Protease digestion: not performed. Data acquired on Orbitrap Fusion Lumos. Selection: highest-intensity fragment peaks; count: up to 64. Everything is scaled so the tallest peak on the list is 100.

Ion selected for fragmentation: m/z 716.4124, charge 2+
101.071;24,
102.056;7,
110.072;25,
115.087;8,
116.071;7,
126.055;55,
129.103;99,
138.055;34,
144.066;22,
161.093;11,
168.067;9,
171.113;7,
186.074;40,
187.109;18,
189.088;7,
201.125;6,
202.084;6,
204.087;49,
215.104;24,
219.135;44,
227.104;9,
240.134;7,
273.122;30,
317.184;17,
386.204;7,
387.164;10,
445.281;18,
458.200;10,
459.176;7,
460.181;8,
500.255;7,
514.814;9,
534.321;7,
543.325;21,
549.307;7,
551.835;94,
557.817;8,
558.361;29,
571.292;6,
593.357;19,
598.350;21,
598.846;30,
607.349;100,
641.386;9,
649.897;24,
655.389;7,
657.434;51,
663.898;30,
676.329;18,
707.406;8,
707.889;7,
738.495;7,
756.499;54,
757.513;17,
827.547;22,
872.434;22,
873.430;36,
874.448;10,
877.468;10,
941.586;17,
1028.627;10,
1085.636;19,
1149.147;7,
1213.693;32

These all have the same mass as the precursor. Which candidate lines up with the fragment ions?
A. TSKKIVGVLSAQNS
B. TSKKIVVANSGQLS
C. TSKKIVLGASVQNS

B
b and y ions matched in the spectrum: 7 for A, 18 for B and 8 for C.

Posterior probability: 99%
Ion assignments: [(101.071, "imm. Q"), (161.093, "a2"), (171.113, "int(VA)"), (189.088, "b2"), (201.125, "y2-H2O"), (202.084, "int(NS)"), (219.135, "y2"), (273.122, "int(ANS)"), (317.184, "b3"), (386.204, "y4-H2O"), (387.164, "int(NSGQ)"), (445.281, "b4"), (514.814, "b10^2"), (534.321, "b11-H2O^2"), (543.325, "b11^2"), (558.361, "b5"), (598.350, "b12-H2O^2"), (598.846, "b12-NH3^2"), (607.349, "b12^2"), (655.389, "b13-NH3^2"), (657.434, "b6"), (663.898, "b13^2"), (676.329, "y7"), (707.406, "prec-H2O^2"), (707.889, "prec-NH3^2"), (738.495, "b7-H2O"), (756.499, "b7"), (827.547, "b8"), (874.448, "y9"), (941.586, "b9"), (1028.627, "b10"), (1085.636, "b11"), (1213.693, "b12")]